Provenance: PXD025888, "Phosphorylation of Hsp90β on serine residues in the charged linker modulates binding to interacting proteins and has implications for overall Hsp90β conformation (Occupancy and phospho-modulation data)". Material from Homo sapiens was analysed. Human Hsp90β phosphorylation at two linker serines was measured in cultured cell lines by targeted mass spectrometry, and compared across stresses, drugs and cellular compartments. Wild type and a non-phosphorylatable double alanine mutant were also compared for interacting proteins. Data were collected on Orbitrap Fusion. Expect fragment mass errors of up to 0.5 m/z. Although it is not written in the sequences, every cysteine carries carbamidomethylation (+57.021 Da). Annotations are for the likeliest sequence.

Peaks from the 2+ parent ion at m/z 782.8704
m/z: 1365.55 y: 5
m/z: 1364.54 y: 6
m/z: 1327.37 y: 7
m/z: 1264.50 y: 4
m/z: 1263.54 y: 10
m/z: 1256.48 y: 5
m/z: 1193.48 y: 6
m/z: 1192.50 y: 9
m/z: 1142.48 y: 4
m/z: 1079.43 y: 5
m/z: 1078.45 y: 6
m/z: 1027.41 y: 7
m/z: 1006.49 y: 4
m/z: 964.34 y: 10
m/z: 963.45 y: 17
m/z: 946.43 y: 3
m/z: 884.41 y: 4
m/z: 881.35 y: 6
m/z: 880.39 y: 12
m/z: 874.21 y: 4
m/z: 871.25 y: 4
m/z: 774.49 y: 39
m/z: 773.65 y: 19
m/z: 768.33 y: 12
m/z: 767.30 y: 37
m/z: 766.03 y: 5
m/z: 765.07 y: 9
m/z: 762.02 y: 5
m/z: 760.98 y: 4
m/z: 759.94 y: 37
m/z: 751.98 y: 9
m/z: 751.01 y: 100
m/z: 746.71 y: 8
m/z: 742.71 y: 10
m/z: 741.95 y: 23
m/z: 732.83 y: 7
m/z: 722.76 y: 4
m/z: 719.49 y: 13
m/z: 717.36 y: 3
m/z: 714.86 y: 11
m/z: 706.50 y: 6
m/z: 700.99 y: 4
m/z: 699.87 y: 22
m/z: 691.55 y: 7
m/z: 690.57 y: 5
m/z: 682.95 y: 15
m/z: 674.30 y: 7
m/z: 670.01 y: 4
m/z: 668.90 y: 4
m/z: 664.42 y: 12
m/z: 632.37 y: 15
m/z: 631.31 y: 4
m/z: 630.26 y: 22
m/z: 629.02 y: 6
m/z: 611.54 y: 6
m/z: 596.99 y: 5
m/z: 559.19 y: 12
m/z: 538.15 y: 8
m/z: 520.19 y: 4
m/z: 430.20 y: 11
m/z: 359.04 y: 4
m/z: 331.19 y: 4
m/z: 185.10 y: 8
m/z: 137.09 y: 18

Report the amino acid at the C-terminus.
That is arginine (R).

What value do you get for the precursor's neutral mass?
Neutral mass: 1563.726 Da; formula: (m/z − 1.00728) × 2.

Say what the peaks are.
y1 at 185.10 | y3 at 430.20 | y4 at 559.19 | y5 at 630.26 | y6 at 767.30 | y7 at 880.39 | y8 at 1027.41 | y9 at 1142.48 | y10 at 1256.48 | y11 2+ at 664.42 | y12 2+ at 714.86 | b5 at 538.15 | b9 at 1006.49 | b5-H2O at 520.19 | precursor-H2O 2+ at 773.65 | y5 isotope at 631.31 | y6 isotope at 768.33 | y7 isotope at 881.35

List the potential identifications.
K(+8)TANDM(ox)IHAENMR(+10)
Conf.: secure, 99%
Other contenders: none in contention

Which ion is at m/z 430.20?
m/z 430.20 is assigned as y3, that is, the last 3 residues (NMR), charge 1+.

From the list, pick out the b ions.
b5 and b9.